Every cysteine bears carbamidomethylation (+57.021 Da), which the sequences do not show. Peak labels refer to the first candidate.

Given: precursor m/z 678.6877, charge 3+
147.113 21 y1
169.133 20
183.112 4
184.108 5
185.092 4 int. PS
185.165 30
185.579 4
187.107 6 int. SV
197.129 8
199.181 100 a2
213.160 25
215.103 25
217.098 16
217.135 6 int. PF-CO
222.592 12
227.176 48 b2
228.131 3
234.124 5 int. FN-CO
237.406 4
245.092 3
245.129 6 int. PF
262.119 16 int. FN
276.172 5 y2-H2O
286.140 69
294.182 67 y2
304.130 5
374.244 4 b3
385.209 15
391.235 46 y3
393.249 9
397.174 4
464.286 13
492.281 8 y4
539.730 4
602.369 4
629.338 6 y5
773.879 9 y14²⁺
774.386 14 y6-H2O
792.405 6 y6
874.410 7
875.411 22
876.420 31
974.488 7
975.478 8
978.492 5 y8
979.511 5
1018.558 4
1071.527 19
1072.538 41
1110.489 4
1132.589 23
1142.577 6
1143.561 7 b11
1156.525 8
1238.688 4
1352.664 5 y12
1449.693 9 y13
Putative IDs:
* IIFNPPSSEASVYHTPFK, confident, 99%
Modified residues: none
Mass error: +7.6 ppm
Share of listed intensity explained: 46%
Bond coverage: 13 of 17
From protein: Uncharacterized protein (SMACR_04374, A0A8S8ZG93)
Residues: 65-82
Species: Sordaria macrospora

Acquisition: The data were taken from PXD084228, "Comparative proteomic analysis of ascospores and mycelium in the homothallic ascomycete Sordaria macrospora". The sample is from Sordaria macrospora. Conditions of this sample: genotype: wild type; medium: SWG medium. Digested with trypsin. Acquisition details: instrument Q Exactive HF, fragmentation HCD.